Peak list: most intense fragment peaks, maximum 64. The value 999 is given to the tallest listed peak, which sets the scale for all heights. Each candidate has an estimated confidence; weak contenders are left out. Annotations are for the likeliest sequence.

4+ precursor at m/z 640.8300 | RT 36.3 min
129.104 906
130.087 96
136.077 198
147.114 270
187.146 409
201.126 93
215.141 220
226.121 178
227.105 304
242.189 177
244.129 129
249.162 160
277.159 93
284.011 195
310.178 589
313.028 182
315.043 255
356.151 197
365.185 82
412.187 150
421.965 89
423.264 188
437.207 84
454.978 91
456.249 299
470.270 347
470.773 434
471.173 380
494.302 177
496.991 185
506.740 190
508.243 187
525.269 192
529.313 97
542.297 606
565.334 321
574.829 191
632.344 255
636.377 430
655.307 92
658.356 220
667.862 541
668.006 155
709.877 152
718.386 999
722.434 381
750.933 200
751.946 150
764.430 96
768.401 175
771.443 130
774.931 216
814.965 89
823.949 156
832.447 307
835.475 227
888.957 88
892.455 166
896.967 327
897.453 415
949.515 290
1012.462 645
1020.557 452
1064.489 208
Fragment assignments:
| m/z | ion |
|---|---|
| 147.114 | y1 |
| 310.178 | y2 |
| 423.264 | y3 |
| 494.302 | y4 |
| 565.334 | y5 |
| 636.377 | y6 |
| 764.430 | y7 |
| 835.475 | y8 |
| 949.515 | y9 |
| 1020.557 | y10 |
| 574.829 | y11++ |
| 632.344 | y12++ |
| 667.862 | y13++ |
| 718.386 | y14++ |
| 774.931 | y15++ |
| 832.447 | y16++ |
| 896.967 | y17++ |
| 242.189 | b2 |
| 542.297 | b5 |
| 768.401 | b7 |
| 1012.462 | b9 |
| 506.740 | b9++ |
| 129.104 | y1-H2O |
| 130.087 | y1-NH3 |
| 709.877 | y14-NH3++ |
| 525.269 | b5-NH3 |
| 187.146 | internal LT-CO |
| 215.141 | internal LT |
| 227.105 | internal PE |
| 244.129 | internal DK |
| 249.162 | internal LY-CO |
| 277.159 | internal LY |
| 356.151 | internal PEE |
| 471.173 | internal PEED |
| 136.077 | imm(Y) |
Proposed peptide: LKEGNPEEDLTADKANAQAAALYK
Reliability: 90%
Error: +3.6 ppm | Explained intensity: 67% | Backbone bonds with an ion: 19 of 23 | Taxon: Homo sapiens | Neutral mass: 2559.291 Da

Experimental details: Sample species: Homo sapiens. Peptides were fragmented with HCD.